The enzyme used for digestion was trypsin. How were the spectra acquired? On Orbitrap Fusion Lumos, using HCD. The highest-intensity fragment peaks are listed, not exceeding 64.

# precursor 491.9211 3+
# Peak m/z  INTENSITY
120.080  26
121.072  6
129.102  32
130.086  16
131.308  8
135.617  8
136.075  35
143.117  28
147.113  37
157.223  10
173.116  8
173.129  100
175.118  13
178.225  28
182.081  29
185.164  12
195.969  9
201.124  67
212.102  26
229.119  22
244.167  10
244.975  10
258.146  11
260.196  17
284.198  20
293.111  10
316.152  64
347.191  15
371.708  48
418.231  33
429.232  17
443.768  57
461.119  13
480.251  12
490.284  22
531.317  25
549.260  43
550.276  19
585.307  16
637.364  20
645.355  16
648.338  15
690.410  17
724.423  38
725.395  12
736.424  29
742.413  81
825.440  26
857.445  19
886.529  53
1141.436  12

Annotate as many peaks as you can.
ion	m/z
a2+	173.129
y7+	742.413
b2+	201.124
b3+	316.152
y7++	371.708
y1+	147.113
y4+	418.231
y1-H2O+	129.102
internal PN	212.102
y5+	531.317
internal LD	229.119
y8+	857.445
b4+	429.232
y6+	645.355
y1-NH3+	130.086
y3+	347.191
y7-NH3+	725.395
y2-H2O+	258.146

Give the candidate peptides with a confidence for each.
SLDLSTDPNLAAEK 0.99